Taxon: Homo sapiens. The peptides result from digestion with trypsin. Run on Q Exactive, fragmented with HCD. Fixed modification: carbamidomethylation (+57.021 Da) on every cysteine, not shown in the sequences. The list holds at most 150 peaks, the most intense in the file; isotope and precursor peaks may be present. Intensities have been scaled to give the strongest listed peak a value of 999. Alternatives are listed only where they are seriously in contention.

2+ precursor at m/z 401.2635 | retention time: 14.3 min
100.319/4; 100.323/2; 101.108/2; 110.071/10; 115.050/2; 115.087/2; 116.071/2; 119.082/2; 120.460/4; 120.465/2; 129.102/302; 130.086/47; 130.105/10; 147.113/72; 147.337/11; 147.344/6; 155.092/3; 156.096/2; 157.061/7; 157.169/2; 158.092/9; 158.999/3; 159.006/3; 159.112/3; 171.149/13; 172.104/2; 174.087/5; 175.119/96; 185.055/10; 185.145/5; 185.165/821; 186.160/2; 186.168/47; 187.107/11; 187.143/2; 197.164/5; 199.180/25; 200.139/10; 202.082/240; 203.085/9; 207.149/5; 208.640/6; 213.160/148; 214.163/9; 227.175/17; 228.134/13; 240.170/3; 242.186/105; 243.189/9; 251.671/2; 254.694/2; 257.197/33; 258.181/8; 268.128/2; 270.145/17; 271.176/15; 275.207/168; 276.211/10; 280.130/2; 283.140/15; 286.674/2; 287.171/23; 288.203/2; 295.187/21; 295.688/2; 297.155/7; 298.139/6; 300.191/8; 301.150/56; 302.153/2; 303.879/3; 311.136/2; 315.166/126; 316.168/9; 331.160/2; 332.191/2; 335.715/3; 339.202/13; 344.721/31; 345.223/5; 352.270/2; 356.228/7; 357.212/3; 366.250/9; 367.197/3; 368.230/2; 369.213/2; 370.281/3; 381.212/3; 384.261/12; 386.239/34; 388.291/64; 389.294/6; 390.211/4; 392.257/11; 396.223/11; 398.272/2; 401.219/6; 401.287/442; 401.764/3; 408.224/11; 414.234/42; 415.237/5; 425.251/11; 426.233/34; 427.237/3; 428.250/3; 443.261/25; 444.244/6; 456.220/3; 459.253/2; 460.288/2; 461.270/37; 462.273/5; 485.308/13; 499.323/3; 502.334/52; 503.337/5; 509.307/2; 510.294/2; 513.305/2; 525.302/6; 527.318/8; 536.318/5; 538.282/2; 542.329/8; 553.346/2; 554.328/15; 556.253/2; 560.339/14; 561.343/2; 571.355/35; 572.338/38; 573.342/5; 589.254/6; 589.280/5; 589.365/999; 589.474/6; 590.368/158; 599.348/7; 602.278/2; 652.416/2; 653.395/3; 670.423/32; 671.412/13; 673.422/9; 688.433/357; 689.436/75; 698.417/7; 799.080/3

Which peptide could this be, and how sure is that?
LVSNKLK [fairly high]; or LVSNLKK [very low]
The peaks leave doubt about the order of one residue pair.

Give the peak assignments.
* 147.113 = y1
* 388.291 = y3
* 502.334 = y4
* 251.671 = y4^2+
* 589.365 = y5
* 295.187 = y5^2+
* 688.433 = y6
* 344.721 = y6^2+
* 213.160 = b2
* 300.191 = b3
* 414.234 = b4
* 542.329 = b5
* 129.102 = y1-H2O
* 130.086 = y1-NH3
* 242.186 = y2-H2O
* 370.281 = y3-H2O
* 485.308 = y4-NH3
* 571.355 = y5-H2O
* 572.338 = y5-NH3
* 286.674 = y5-NH3^2+
* 670.423 = y6-H2O
* 671.412 = y6-NH3
* 335.715 = y6-H2O^2+
* 396.223 = b4-H2O
* 525.302 = b5-NH3
* 185.165 = a2
* 386.239 = a4
* 392.257 = p-H2O^2+
* 159.112 = internal-VS-CO
* 174.087 = internal-SN-CO
* 187.107 = internal-VS
* 202.082 = internal-SN
* 283.140 = internal-VSN-H2O
* 301.150 = internal-VSN
* 356.228 = internal-NKL
* 443.261 = internal-SNKL
* 101.108 = immonium K
* 130.105 = y1-H2O iso1
* 186.168 = a2 iso1
* 203.085 = internal-SN iso1
* 214.163 = b2 iso1
* 243.189 = y2-H2O iso1
* 295.688 = y5^2+ iso1
* 302.153 = internal-VSN iso1
* 345.223 = y6^2+ iso1
* 389.294 = y3 iso1
* 415.237 = b4 iso1
* 503.337 = y4 iso1
* 573.342 = y5-NH3 iso1
* 590.368 = y5 iso1
* 689.436 = y6 iso1

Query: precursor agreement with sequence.
Calc. m/z 401.2633, error +0.6 ppm.

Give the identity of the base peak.
The signal at m/z 589.365 is annotated y5: the last 5 residues (SNKLK), charge 1+.

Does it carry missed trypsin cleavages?
1, on the C-terminal side of K5.

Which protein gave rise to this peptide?
40-kDa huntingtin-associated protein (F8A1, P23610), residues 28 to 34.